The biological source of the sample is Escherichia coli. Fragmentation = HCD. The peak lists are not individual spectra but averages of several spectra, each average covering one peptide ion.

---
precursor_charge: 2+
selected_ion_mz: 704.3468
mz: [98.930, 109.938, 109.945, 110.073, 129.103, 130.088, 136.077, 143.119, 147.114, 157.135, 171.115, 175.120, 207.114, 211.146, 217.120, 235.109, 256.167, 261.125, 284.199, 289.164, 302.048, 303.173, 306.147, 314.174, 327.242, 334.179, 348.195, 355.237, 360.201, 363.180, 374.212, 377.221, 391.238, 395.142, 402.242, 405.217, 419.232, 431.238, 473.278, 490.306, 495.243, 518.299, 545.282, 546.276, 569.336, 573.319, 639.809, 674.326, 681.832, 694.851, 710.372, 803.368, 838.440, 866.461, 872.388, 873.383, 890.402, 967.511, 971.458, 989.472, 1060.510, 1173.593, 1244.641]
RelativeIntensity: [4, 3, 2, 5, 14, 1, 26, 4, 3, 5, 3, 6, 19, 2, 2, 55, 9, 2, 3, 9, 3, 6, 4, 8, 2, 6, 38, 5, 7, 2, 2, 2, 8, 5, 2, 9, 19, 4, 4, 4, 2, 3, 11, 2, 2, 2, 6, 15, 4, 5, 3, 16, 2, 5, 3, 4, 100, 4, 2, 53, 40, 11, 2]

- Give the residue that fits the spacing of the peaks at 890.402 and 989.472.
  They sit 99.070 apart, and that matches valine (V) (residue mass 99.068).

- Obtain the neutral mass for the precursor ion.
  Result 1406.679 Da; calc: (m/z − 1.00728) × 2.

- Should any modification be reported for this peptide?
  The answer is no.

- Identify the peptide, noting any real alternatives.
  YALAVSEENAAGGR (firm)

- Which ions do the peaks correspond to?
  {"imm(Y)": 136.08, "internal-AV-CO": 143.12, "internal-AV": 171.12, "y1": 175.12, "a2": 207.11, "b2": 235.11, "internal-ALA": 256.17, "internal-LAV": 284.20, "y3": 289.16, "b3": 348.20, "internal-ALAV": 355.24, "y4": 360.20, "a4": 391.24, "b4": 419.23, "y5": 431.24, "a5": 490.31, "y10²⁺": 495.24, "b5": 518.30, "y6": 545.28, "y6 isotope": 546.28, "y7": 674.33, "y8": 803.37, "y9-H2O": 872.39, "y9-NH3": 873.38, "y9": 890.40, "y10-H2O": 971.46, "y10": 989.47, "y11": 1060.51, "y12": 1173.59, "y13": 1244.64}

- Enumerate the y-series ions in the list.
  y1, y3, y4, y5, y6, y7, y8, y9, y10, y11, y12 and y13.

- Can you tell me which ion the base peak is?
  The peak at m/z 890.402 is the ion y9, which here means the last 9 residues (SEENAAGGR), charge 1+.